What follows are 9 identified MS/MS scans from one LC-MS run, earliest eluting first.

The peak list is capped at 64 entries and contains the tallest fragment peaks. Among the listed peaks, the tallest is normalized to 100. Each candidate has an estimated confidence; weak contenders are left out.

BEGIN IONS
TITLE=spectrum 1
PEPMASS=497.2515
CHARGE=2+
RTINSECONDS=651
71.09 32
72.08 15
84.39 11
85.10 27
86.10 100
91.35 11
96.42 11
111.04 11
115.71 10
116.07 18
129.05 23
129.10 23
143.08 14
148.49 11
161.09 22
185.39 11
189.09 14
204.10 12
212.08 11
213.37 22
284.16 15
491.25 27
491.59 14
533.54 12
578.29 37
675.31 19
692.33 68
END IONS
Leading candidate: STINSGTASR
Confidence: highly likely, 90%
Formula: C38H68N14O17
Assigned peaks: 86.10 -> L/I immonium | 692.33 -> y7 | 578.29 -> y6 | 491.25 -> y5 | 161.09 -> a2 | 675.31 -> y7-NH3 | 284.16 -> b3-H2O | 189.09 -> b2

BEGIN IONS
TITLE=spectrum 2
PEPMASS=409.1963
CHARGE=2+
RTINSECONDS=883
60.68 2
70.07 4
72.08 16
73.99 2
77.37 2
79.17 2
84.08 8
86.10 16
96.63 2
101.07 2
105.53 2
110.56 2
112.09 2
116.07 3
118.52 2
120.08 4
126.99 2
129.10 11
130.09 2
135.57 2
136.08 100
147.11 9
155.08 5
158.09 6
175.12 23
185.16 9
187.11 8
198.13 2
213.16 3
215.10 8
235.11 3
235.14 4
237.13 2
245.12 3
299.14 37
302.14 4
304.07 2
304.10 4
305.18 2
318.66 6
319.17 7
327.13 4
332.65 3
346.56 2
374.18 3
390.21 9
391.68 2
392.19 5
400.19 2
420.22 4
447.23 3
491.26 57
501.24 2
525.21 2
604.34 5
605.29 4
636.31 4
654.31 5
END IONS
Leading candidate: YYTASGR
Confidence: almost certain, 99%
Formula: C36H52N10O12
Assigned peaks: 136.08 -> Y immonium | 491.26 -> y5 | 299.14 -> a2 | 175.12 -> y1 | 390.21 -> y4 | 319.17 -> y3 | 158.09 -> y1-NH3 | 318.66 -> y6-H2O++ | 654.31 -> y6 | 636.31 -> y6-H2O | 302.14 -> y3-NH3 | 327.13 -> b2 | 400.19 -> precursor-H2O++ | 237.13 -> y5-H2O++ | 112.09 -> R-NH3 immonium

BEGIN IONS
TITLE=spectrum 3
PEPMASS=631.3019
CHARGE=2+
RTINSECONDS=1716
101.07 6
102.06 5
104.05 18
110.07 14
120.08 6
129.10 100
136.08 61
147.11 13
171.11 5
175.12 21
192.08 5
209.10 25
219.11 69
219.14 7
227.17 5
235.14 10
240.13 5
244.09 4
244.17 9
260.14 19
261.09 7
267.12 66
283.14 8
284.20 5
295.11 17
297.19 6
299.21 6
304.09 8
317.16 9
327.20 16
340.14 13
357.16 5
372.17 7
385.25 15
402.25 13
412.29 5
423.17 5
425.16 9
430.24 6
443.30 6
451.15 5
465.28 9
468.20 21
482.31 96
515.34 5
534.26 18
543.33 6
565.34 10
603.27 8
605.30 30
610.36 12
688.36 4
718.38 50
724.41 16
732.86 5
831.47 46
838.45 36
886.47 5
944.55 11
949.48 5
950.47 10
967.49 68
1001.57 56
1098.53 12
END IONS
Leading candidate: YMENNQPPIR
Confidence: almost certain, 99%
Formula: C54H84N16O17S
Assigned peaks: 482.31 -> y4 | 967.49 -> y8 | 267.12 -> a2 | 136.08 -> Y immonium | 838.45 -> y7 | 175.12 -> y1 | 104.05 -> M immonium | 295.11 -> b2 | 724.41 -> y6 | 385.25 -> y3 | 610.36 -> y5 | 1098.53 -> y9 | 950.47 -> y8-NH3 | 465.28 -> y4-NH3 | 101.07 -> Q immonium | 949.48 -> y8-H2O | 102.06 -> E immonium

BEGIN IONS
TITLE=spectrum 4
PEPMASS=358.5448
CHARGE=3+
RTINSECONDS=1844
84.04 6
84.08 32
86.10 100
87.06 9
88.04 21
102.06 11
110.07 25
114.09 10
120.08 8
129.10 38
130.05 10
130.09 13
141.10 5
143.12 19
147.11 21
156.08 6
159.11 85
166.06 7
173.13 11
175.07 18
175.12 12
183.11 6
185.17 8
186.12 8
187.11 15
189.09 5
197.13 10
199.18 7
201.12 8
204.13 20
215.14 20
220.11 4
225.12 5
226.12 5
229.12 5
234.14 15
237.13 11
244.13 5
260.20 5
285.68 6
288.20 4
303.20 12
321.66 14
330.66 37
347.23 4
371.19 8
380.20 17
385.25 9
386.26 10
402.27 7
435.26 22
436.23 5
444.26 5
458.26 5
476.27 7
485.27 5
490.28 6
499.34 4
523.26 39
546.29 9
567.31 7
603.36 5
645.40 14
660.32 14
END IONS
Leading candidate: SVEIDKVVGK
Confidence: highly likely, 85%
Lower-ranked matches: SIEVDKVVGK, less likely, 10%
Formula: C47H84N12O16
Assigned peaks, taking the likeliest candidate: 86.10 -> L/I immonium | 159.11 -> a2 | 129.10 -> y1-H2O | 84.08 -> K-NH3 immonium | 435.26 -> y8-H2O++ | 147.11 -> y1 | 88.04 -> D immonium | 204.13 -> y2 | 187.11 -> b2 | 645.40 -> y6 | 130.09 -> y1-NH3 | 303.20 -> y3 | 102.06 -> E immonium | 186.12 -> y2-H2O | 402.27 -> y4 | 84.04 -> E-H2O immonium | 444.26 -> y8++

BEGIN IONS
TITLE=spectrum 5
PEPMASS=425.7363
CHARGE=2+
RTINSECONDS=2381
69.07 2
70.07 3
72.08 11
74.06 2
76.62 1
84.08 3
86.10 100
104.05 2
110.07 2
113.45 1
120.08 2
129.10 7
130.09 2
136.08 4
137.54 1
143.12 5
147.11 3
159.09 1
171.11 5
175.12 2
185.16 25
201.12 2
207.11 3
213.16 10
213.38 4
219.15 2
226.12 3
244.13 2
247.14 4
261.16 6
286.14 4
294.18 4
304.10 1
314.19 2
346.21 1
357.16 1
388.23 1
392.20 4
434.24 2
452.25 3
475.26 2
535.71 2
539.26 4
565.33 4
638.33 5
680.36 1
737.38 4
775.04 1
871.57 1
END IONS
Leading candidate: LGDIGTFK
Confidence: almost certain, 99%
Formula: C39H63N9O12
Assigned peaks: 86.10 -> L/I immonium | 129.10 -> y1-H2O | 171.11 -> b2 | 143.12 -> a2 | 286.14 -> b3 | 294.18 -> y2 | 565.33 -> y5 | 737.38 -> y7 | 452.25 -> y4 | 147.11 -> y1 | 84.08 -> K-NH3 immonium | 120.08 -> F immonium | 130.09 -> y1-NH3 | 434.24 -> y4-H2O | 74.06 -> T immonium | 680.36 -> y6

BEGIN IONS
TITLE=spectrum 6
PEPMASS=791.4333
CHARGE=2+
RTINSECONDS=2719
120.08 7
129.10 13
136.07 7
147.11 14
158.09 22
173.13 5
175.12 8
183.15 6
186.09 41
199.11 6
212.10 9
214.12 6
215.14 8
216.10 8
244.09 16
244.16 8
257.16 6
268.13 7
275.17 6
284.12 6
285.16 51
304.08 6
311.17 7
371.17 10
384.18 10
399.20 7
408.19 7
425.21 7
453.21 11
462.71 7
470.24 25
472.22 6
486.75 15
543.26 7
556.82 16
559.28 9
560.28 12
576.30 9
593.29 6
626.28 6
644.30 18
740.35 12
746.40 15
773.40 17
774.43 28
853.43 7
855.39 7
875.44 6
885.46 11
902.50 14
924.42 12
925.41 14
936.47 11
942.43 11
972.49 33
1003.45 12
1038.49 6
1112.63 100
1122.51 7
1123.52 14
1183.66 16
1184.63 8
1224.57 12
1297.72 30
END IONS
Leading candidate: NAVNAPIQGSAADIIK
Confidence: highly likely, 90%
Formula: C68H116N20O23
Assigned peaks: 1112.63 -> y11 | 285.16 -> b3 | 186.09 -> b2 | 1297.72 -> y13 | 774.43 -> y8 | 470.24 -> b5 | 158.09 -> a2 | 556.82 -> y11++ | 1183.66 -> y12 | 902.50 -> y9 | 147.11 -> y1 | 129.10 -> y1-H2O | 453.21 -> b5-NH3 | 885.46 -> y9-NH3 | 216.10 -> int(GSA) | 268.13 -> b3-NH3 | 399.20 -> b4 | 214.12 -> int(VN) | 257.16 -> a3

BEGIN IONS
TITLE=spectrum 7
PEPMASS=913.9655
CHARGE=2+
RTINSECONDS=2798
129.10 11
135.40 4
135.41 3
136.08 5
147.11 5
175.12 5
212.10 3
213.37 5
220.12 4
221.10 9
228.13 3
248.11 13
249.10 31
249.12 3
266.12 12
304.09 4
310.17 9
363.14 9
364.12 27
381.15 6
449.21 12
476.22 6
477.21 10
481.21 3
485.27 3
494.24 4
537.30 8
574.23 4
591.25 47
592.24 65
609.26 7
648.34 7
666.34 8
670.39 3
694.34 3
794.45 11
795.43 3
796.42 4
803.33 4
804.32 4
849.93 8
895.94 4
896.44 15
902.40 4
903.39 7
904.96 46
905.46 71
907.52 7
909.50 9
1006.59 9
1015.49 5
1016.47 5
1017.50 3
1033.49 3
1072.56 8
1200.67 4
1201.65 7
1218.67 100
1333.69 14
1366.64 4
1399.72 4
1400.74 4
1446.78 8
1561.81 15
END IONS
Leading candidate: QHDLDPDVIKENLYK
Confidence: almost certain, 99%
Formula: C81H127N21O27
Assigned peaks: 1218.67 -> y10 | 905.46 -> precursor-NH3++ | 592.24 -> b5-NH3 | 591.25 -> b5-H2O | 904.96 -> precursor-H2O++ | 249.10 -> b2-NH3 | 364.12 -> b3-NH3 | 1561.81 -> y13 | 1333.69 -> y11 | 248.11 -> b2-H2O | 266.12 -> b2 | 129.10 -> y1-H2O | 477.21 -> b4-NH3 | 310.17 -> y2 | 1006.59 -> y8 | 363.14 -> b3-H2O | 1446.78 -> y12 | 666.34 -> y5 | 849.93 -> y14++ | 537.30 -> y4 | 1201.65 -> y10-NH3 | 907.52 -> y7 | 903.39 -> b8-NH3 | 609.26 -> b5 | 648.34 -> y5-H2O | 381.15 -> b3 | 476.22 -> b4-H2O | 147.11 -> y1 | 136.08 -> Y immonium | 1016.47 -> b9-NH3 | 1015.49 -> b9-H2O | 803.33 -> b7-H2O | 804.32 -> b7-NH3 | 494.24 -> b4 | 902.40 -> b8-H2O | 1200.67 -> y10-H2O | 228.13 -> int(NL) | 485.27 -> int(IKEN) | 1033.49 -> b9

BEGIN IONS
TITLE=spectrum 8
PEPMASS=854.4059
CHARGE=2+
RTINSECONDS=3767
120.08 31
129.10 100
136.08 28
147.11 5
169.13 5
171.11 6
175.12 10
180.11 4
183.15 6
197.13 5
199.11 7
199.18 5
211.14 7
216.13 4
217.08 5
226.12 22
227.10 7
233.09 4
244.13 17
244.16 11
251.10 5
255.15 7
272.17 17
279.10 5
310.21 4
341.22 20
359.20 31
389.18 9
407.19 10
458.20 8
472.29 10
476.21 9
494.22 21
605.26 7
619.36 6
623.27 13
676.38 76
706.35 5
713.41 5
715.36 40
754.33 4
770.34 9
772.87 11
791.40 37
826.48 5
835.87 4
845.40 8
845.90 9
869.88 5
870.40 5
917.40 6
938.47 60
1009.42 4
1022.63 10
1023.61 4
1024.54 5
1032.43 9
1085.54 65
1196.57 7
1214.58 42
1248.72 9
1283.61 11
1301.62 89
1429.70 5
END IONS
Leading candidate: YDKSEFFDGFISPR
Confidence: almost certain, 99%
Formula: C80H110N18O24
Assigned peaks: 1301.62 -> y11 | 676.38 -> y6 | 1085.54 -> y9 | 938.47 -> y8 | 1214.58 -> y10 | 715.36 -> y12++ | 791.40 -> y7 | 120.08 -> F immonium | 359.20 -> y3 | 136.08 -> Y immonium | 494.22 -> b4 | 244.13 -> int(DK) | 272.17 -> y2 | 623.27 -> b5 | 1283.61 -> y11-H2O | 772.87 -> y13++ | 175.12 -> y1 | 472.29 -> y4 | 407.19 -> b3 | 845.90 -> precursor-NH3++ | 770.34 -> b6 | 476.21 -> b4-H2O | 1032.43 -> b8 | 389.18 -> b3-H2O | 845.40 -> precursor-H2O++ | 605.26 -> b5-H2O | 255.15 -> y2-NH3 | 1196.57 -> y10-H2O | 619.36 -> y5 | 917.40 -> b7 | 217.08 -> int(SE) | 251.10 -> a2 | 706.35 -> y12-H2O++ | 1429.70 -> y12 | 279.10 -> b2 | 216.13 -> int(KS)

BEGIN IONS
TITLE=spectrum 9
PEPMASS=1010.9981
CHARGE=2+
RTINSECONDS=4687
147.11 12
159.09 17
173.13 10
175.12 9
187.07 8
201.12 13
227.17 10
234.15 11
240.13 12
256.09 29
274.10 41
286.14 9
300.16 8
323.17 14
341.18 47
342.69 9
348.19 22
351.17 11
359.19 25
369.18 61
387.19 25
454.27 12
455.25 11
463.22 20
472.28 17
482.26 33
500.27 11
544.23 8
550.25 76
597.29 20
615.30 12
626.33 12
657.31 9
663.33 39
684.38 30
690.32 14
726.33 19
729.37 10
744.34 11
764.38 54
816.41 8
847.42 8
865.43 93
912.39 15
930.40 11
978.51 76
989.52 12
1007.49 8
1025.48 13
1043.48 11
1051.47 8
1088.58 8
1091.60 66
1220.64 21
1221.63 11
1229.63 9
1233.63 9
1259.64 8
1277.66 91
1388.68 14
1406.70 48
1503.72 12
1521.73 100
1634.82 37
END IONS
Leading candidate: EGSLLDEGELLTTLSDNSK
Confidence: almost certain, 99%
Formula: C84H141N21O36; Protein: Membrane fusion protein, multidrug efflux system (SAMN05192540_0977, A0A1H4KM39)
Assigned peaks: 1521.73 -> y14 | 865.43 -> y8 | 1277.66 -> y12 | 978.51 -> y9 | 550.25 -> y5 | 1091.60 -> y10 | 369.18 -> b4-H2O | 764.38 -> y7 | 1406.70 -> y13 | 274.10 -> b3 | 663.33 -> y6 | 1634.82 -> y15 | 482.26 -> b5-H2O | 256.09 -> b3-H2O | 387.19 -> b4 | 359.19 -> a4 | 348.19 -> y3 | 1220.64 -> y11 | 597.29 -> b6-H2O | 463.22 -> y4 | 726.33 -> b7-H2O | 472.28 -> a5 | 912.39 -> b9-H2O | 1388.68 -> y13-H2O | 201.12 -> int(SL) | 1025.48 -> b10-H2O | 147.11 -> y1 | 1503.72 -> y14-H2O | 615.30 -> b6 | 234.15 -> y2 | 930.40 -> b9 | 744.34 -> b7 | 500.27 -> b5 | 227.17 -> int(LL) | 173.13 -> int(SL-CO) | 300.16 -> int(GEL) | 187.07 -> b2 | 847.42 -> y8-H2O | 1259.64 -> y12-H2O

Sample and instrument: Source species: Maribacter sp. MAR_2009_72. Recorded for this sample: strain: MAR_2009_72 (DSM 29384); material: cells; medium: HaHa_100V with 0.3 g/L casamino acids; treatment: galactose; dose: 2 g/L; time: harvest at OD600 0.25. The peptides result from digestion with trypsin. Tandem mass spectra were obtained on Q Exactive HF by means of HCD fragmentation.